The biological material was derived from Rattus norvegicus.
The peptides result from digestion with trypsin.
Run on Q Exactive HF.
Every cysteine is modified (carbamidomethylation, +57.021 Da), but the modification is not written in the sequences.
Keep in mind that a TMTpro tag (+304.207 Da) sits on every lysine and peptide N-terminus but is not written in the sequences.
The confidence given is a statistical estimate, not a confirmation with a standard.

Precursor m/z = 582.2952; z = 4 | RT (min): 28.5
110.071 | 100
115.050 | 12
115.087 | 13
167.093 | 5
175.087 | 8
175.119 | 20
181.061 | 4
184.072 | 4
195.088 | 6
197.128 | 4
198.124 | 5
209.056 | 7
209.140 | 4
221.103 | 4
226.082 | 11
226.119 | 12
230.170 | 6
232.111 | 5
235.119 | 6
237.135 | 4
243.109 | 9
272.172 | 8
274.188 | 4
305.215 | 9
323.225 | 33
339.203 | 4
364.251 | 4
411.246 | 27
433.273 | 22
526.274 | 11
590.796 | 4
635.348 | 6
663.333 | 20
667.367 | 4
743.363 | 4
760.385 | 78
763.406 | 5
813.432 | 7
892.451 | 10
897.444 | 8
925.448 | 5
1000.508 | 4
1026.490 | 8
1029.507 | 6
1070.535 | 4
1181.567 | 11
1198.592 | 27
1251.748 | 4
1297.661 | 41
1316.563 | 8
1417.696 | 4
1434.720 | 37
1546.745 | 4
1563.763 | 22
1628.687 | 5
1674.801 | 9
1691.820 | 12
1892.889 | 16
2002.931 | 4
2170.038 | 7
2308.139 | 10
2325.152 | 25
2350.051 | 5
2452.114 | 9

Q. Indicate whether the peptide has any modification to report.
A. Yes. On the peptide: oxidation on W2.

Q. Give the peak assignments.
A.
175.119 → y1
272.172 → y2
813.432 → y6
1070.535 → y8
1198.592 → y9
1297.661 → y10
1434.720 → y11
1563.763 → y12
1691.820 → y13
433.273 → b1
635.348 → b2
763.406 → b3
892.451 → b4
1029.507 → b5
411.246 → y3-NH3
667.367 → y5-NH3
925.448 → y7-NH3
1181.567 → y9-NH3
590.796 → y9-H2O++
1417.696 → y11-NH3
1546.745 → y12-NH3
1674.801 → y13-NH3
209.140 → int HV-CO
237.135 → int HV
110.071 → imm. H
305.215 → whole tag

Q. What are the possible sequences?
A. QW(ox)QEHVQQEEQQRPR
Reliability: high
Other contenders: n/a

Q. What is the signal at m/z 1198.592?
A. m/z 1198.592 is identified as y9, representing the last 9 residues (QQEEQQRPR), charge 1+.